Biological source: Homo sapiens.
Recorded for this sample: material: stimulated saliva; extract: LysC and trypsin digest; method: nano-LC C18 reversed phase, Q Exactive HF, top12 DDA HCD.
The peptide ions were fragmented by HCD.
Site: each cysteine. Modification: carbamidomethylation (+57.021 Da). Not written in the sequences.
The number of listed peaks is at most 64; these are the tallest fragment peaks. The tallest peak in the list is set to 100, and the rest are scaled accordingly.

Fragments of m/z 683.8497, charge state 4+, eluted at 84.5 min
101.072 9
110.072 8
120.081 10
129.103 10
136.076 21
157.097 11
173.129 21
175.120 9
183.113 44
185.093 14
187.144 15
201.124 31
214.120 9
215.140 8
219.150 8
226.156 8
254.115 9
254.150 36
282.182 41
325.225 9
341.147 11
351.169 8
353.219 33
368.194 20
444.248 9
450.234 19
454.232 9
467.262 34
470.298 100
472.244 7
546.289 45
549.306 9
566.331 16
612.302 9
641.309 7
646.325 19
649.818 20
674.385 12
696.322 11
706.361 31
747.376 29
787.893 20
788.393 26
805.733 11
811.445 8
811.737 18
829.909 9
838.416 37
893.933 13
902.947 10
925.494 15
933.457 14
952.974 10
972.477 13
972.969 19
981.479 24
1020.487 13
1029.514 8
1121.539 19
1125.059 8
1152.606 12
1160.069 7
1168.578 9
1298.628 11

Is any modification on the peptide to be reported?
Modifications to report: none.

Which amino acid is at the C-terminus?
K, that is, lysine.

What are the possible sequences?
VTVPSSSLGTQTYICNVNHKPSNTK (secure, 99%)

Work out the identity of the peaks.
{"546.289": "y5", "674.385": "y6", "811.445": "y7", "925.494": "y8", "1298.628": "y11", "649.818": "y11^2+", "706.361": "y12^2+", "787.893": "y13^2+", "838.416": "y14^2+", "952.974": "y16^2+", "981.479": "y17^2+", "1125.059": "y20^2+", "1168.578": "y21^2+", "811.737": "y22^3+", "201.124": "b2", "129.103": "y1-H2O", "641.309": "y11-NH3^2+", "829.909": "y14-NH3^2+", "893.933": "y15-NH3^2+", "972.477": "y17-H2O^2+", "972.969": "y17-NH3^2+", "1029.514": "y18-NH3^2+", "1160.069": "y21-NH3^2+", "183.113": "b2-H2O", "282.182": "b3-H2O", "173.129": "a2", "157.097": "int(PS-CO)", "185.093": "int(PS)", "214.120": "int(NV)", "226.156": "int(KP)", "472.244": "int(PSSSL)", "101.072": "imm. Q", "110.072": "imm. H", "136.076": "imm. Y", "788.393": "y13^2+ M+1"}